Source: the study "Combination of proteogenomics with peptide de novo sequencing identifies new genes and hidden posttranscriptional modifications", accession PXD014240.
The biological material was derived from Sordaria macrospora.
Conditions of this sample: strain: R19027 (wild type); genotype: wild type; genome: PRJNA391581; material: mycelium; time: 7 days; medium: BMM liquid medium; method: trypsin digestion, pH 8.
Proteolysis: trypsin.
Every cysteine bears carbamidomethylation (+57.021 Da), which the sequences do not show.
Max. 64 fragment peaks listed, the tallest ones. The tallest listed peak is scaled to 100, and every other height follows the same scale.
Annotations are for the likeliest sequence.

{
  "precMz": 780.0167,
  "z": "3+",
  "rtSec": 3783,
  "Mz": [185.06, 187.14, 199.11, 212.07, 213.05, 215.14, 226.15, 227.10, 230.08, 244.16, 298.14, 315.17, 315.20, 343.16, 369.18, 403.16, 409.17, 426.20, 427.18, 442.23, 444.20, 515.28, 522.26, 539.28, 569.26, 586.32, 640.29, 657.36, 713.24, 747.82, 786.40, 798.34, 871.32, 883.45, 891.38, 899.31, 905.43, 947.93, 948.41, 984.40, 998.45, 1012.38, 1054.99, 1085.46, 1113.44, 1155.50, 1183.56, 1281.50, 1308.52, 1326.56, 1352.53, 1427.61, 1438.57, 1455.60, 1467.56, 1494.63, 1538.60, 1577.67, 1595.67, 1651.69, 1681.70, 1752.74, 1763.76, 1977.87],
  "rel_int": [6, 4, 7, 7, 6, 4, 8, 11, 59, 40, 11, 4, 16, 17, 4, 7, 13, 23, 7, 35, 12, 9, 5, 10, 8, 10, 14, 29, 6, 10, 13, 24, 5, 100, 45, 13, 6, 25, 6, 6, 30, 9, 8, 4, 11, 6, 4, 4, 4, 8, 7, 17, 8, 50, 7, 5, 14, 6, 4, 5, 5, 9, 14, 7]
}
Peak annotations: y2 +PK 244.16, y3 +A 315.20, y5 +AE 515.28, y6 +A 586.32, y7 +A 657.36, y8 +E 786.40, y9 +P 883.45, y9++ 442.23, y12 +NGE 1183.56, y15 +SSD[Cation:Na] 1494.63, y15++ 747.82, y16 +T 1595.67, y16++ 798.34, y17++ +W 891.38, y18++ +L 947.93, y19++ +T 998.45, y20++ +L 1054.99, b2 +DN 230.08, b3 +L 343.16, b10 1155.50, b12 +NG 1326.56, b13 +E 1455.60, b15 +PE 1681.70, b16 +A 1752.74, y2-H2O 226.15, y16-H2O 1577.67, y17-H2O 1763.76, y19-H2O 1977.87, b2-H2O 212.07, b2-NH3 213.05, b4-H2O 426.20, b4-NH3 427.18, b5-H2O 539.28, b13-NH3 1438.57, a3 315.17, a13 1427.61, int(LT-CO) 187.14, int(EP-CO) 199.11, int(LT) 215.14, int(EP) 227.10, int(PEA) 298.14, int(PEAA) 369.18, int(PEAAAE) 569.26
Candidate peptides: {"DNLTLWTSSDNGEPEAAAEAPK and a sodium ion in place of a proton (+21.982 Da), position not fixed by the fragments": "high, 90%"}
Protein: 14-3-3 domain-containing protein (SMACR_04577, A0A8S9A2I6); Position in protein: 206-227; Protein's organism: Sordaria macrospora